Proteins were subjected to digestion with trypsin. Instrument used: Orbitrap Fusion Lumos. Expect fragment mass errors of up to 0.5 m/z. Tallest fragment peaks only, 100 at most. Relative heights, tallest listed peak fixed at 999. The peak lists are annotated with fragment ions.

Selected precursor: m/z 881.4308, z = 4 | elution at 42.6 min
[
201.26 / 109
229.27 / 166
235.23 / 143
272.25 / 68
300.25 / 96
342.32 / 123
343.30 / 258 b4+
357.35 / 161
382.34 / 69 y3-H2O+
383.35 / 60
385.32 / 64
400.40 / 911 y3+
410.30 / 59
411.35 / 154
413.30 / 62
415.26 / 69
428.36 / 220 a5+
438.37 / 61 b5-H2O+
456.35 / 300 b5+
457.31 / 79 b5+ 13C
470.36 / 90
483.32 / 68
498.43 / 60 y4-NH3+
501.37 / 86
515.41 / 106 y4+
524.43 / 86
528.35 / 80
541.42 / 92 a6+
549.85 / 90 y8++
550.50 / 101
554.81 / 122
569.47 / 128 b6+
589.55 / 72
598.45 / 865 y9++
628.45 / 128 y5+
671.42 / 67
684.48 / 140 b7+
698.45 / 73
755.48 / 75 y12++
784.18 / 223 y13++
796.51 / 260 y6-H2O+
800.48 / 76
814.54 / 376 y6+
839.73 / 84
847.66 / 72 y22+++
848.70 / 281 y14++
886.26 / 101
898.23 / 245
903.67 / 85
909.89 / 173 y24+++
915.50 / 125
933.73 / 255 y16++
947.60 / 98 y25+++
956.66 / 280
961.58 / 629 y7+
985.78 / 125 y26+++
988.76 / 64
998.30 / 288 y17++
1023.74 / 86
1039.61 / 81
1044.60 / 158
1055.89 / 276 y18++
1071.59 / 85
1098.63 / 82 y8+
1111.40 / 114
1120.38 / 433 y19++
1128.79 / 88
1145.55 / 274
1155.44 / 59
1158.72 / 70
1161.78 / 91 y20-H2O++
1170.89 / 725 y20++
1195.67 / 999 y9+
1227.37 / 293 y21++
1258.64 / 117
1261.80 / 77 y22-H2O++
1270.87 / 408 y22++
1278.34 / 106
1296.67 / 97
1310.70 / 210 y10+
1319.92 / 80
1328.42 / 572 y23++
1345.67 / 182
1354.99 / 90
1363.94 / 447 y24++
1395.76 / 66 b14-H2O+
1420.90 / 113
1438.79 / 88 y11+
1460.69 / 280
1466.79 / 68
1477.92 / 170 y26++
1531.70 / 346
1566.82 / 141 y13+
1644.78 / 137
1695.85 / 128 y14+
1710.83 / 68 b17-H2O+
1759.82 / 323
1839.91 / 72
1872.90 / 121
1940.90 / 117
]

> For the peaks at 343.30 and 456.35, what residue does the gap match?
The distance between the peaks is 113.05, which fits the residue mass of leucine or isoleucine (L/I), 113.08.

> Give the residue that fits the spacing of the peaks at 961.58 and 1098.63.
A gap of 137.05 fits histidine (H), residue mass 137.06.

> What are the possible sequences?
* AGVDLIDLADSLTEDEAVEGAKDPHFWLDPQR	99%

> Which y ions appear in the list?
y3, y4, y5, y6, y7, y8, y9, y10, y11, y12, y13, y14, y16, y17, y18, y19, y20, y21, y22, y23, y24, y25 and y26.

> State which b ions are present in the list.
b4, b5, b6 and b7.

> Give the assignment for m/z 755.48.
That peak, m/z 755.48, is y12++: the last 12 residues (AKDPHFWLDPQR), charge 2+.

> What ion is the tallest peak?
The m/z 1195.67 peak is y9+, meaning the last 9 residues (PHFWLDPQR), charge 1+.